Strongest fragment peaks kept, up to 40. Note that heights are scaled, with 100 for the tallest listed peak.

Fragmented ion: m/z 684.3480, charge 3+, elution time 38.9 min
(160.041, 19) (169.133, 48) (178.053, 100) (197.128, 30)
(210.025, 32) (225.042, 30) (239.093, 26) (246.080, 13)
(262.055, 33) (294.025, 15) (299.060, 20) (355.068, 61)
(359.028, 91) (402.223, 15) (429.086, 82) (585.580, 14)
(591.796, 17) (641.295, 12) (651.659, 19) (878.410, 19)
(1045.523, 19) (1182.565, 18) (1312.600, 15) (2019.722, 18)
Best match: VPVVNSSWHEENGQTVIR - uncertain, 60%
Fragment annotation:
1045.523: y9
1182.565: y10
591.796: y10++
878.410: y15++
197.128: b2
169.133: a2

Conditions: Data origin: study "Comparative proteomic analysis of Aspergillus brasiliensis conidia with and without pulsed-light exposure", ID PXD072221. The specimen is from Aspergillus brasiliensis CBS 101740. Digestion of the proteins employed trypsin. The measurements were made on Q Exactive HF.